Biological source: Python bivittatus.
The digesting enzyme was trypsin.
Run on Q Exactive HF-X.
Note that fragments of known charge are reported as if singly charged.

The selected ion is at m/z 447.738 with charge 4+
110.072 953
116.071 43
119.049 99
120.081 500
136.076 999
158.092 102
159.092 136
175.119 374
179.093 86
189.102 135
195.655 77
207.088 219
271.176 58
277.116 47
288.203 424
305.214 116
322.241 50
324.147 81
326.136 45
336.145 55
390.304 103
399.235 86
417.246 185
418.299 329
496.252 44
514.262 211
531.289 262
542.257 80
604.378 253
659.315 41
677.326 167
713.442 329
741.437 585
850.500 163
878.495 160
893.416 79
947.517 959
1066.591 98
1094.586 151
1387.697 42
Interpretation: (+304.21)-IWHHS(-18.01)FYNELR (probable, 85%)
Elemental formula: C79[13C]7H119N21[15N]2O19 | Backbone bonds with an ion: 10 of 10 | Precursor neutral mass: 1786.923 Da
Fragment assignments:
110.072 953 imm H
116.071 43 n/a
119.049 99 n/a
120.081 500 imm F
136.076 999 imm Y
158.092 102 y1-17
159.092 136 imm W
175.119 374 y1
179.093 86 internal HS(-18.01)-28
189.102 135 n/a
195.655 77 n/a
207.088 219 internal HS(-18.01)
271.176 58 y2-17
277.116 47 n/a
288.203 424 y2
305.214 116 tag ion
322.241 50 n/a
324.147 81 internal WH
326.136 45 n/a
336.145 55 n/a
390.304 103 a1
399.235 86 y3-18
417.246 185 y3
418.299 329 b1
496.252 44 n/a
514.262 211 y4-17
531.289 262 y4
542.257 80 n/a
604.378 253 b2
659.315 41 n/a
677.326 167 y5-17
713.442 329 a3
741.437 585 b3
850.500 163 a4
878.495 160 b4
893.416 79 y7-17
947.517 959 b5
1066.591 98 a6
1094.586 151 b6
1387.697 42 n/a